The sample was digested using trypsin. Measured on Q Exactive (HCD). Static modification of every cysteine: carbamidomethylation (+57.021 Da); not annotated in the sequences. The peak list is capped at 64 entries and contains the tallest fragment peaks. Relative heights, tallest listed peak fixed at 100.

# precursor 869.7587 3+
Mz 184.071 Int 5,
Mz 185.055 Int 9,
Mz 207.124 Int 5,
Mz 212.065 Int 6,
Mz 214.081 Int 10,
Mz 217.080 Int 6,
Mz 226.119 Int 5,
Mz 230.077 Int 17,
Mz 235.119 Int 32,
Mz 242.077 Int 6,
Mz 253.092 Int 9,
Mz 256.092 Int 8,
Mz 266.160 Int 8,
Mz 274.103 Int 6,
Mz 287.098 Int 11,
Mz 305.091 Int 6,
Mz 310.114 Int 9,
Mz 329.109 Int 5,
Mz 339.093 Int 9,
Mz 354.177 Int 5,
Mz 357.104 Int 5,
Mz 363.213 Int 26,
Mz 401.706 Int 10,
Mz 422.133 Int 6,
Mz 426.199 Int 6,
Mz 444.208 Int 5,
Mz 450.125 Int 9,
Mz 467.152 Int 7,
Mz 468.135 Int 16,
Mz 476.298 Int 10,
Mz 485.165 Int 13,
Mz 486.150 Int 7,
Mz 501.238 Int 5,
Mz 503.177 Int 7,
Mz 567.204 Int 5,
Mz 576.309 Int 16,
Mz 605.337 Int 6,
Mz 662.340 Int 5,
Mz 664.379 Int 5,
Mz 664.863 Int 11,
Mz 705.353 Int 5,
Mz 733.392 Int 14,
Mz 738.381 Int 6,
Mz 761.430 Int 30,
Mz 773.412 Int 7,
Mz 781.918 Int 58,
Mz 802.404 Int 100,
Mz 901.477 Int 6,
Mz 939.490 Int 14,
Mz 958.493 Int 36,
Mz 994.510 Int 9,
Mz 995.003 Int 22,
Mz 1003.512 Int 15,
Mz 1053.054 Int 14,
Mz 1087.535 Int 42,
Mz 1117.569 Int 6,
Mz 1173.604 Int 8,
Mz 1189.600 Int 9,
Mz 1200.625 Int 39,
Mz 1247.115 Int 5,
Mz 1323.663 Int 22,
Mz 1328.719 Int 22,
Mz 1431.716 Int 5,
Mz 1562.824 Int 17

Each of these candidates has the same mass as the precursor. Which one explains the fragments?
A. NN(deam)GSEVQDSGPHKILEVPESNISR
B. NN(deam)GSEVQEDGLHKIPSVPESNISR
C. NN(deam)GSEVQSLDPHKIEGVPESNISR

The answer is NN(deam)GSEVQSLDPHKIEGVPESNISR, option C. The matched b and y ions number 15 for A, 14 for B and 22 for C.

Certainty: good
Peak labels: {"576.31": "y5+", "705.35": "y6+", "802.40": "y7+", "401.71": "y7++", "901.48": "y8+", "958.49": "y9+", "1087.54": "y10+", "1200.63": "y11+", "1328.72": "y12+", "664.86": "y12++", "733.39": "y13++", "1562.82": "y14+", "781.92": "y14++", "939.49": "y17++", "1003.51": "y18++", "1053.05": "y19++", "1117.57": "y20++", "1189.60": "y22++", "1247.12": "y23++", "230.08": "b2+", "287.10": "b3+", "503.18": "b5+", "773.41": "y14-NH3++", "994.51": "y18-H2O++", "995.00": "y18-NH3++", "212.07": "b2-H2O+", "357.10": "b4-NH3+", "485.17": "b5-H2O+", "486.15": "b5-NH3+", "207.12": "int. PH-CO", "217.08": "int. SE", "235.12": "int. PH", "256.09": "int. GSE-H2O", "266.16": "int. HK", "274.10": "int. GSE", "363.21": "int. PHK", "444.21": "int. SEVQ", "476.30": "int. PHKI", "605.34": "int. PHKIE"}